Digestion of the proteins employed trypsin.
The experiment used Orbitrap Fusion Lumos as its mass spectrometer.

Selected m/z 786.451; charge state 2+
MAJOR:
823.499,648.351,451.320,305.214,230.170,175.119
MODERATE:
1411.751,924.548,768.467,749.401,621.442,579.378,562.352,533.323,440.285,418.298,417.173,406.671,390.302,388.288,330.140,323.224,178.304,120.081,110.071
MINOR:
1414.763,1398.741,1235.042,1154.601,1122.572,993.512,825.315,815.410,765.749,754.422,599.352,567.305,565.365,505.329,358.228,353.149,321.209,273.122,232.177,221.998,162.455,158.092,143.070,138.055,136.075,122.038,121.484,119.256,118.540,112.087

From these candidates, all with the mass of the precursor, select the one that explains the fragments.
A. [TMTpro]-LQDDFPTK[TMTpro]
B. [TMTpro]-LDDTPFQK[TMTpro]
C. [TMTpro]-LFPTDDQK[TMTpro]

Select B ([TMTpro]-LDDTPFQK[TMTpro]). The matched b and y ions number 3 for A, 10 for B and 6 for C.

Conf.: firm, 99%
Explained peaks: y1 (451.320), y2 (579.378), y4 (823.499), y5 (924.548), y7 (1154.601), b1 (418.298), b2 (533.323), b3 (648.351), b4 (749.401), b6 (993.512), y2-NH3 (562.352), a1 (390.302), a2 (505.329), F immonium (120.081), tag ion (305.214)